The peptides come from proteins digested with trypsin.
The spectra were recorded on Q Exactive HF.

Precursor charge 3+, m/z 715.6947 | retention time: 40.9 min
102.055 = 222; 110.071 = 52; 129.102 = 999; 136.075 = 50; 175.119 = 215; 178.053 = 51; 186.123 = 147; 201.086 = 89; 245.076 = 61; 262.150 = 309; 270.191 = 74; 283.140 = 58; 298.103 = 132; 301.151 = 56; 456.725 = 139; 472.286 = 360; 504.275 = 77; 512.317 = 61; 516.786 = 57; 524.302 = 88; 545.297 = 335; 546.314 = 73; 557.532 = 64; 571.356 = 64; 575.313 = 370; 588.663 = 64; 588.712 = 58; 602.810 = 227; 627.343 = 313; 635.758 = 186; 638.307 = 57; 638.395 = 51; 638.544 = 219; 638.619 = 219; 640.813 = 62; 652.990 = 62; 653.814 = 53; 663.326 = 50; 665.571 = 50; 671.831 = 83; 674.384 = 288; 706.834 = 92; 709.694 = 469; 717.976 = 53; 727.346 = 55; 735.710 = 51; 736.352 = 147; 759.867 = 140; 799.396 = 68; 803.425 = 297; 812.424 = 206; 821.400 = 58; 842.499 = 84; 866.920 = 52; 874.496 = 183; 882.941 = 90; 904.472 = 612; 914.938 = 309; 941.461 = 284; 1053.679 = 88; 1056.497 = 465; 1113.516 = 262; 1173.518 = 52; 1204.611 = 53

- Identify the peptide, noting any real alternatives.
  IRLEDGQEN[Deamidated]GKTEVAIESR - 0.99

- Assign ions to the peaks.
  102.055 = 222 imm. E; 110.071 = 52 ?; 129.102 = 999 ?; 136.075 = 50 ?; 175.119 = 215 y1; 178.053 = 51 ?; 186.123 = 147 internal GK; 201.086 = 89 ?; 245.076 = 61 internal ED; 262.150 = 309 y2; 270.191 = 74 b2; 283.140 = 58 ?; 298.103 = 132 ?; 301.151 = 56 internal N[Deamidated]GK; 456.725 = 139 ?; 472.286 = 360 ?; 504.275 = 77 y4; 512.317 = 61 b4; 516.786 = 57 y9++; 524.302 = 88 ?; 545.297 = 335 y10++; 546.314 = 73 ?; 557.532 = 64 ?; 571.356 = 64 ?; 575.313 = 370 y5; 588.663 = 64 ?; 588.712 = 58 ?; 602.810 = 227 y11++; 627.343 = 313 b5; 635.758 = 186 ?; 638.307 = 57 ?; 638.395 = 51 ?; 638.544 = 219 ?; 638.619 = 219 ?; 640.813 = 62 ?; 652.990 = 62 ?; 653.814 = 53 ?; 663.326 = 50 ?; 665.571 = 50 ?; 671.831 = 83 b12++; 674.384 = 288 y6; 706.834 = 92 ?; 709.694 = 469 p-H2O+++; 717.976 = 53 ?; 727.346 = 55 b13-H2O++; 735.710 = 51 ?; 736.352 = 147 b13++; 759.867 = 140 y14++; 799.396 = 68 ?; 803.425 = 297 y7; 812.424 = 206 b7; 821.400 = 58 b15++; 842.499 = 84 ?; 866.920 = 52 ?; 874.496 = 183 ?; 882.941 = 90 ?; 904.472 = 612 y8; 914.938 = 309 ?; 941.461 = 284 b8; 1053.679 = 88 ?; 1056.497 = 465 b9; 1113.516 = 262 b10; 1173.518 = 52 ?; 1204.611 = 53 y11

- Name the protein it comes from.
  tRNA-dihydrouridine(47) synthase [NAD(P)(+)]-like (Dus3l, Q91XI1), residues 66 to 84.

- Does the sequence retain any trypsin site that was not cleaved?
  The peptide has 2, after R2 and K11.

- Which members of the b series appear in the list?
  b2, b4, b5, b7, b8, b9, b10, b12, b13 and b15.

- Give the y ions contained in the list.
  y1, y2, y4, y5, y6, y7, y8, y9, y10, y11 and y14.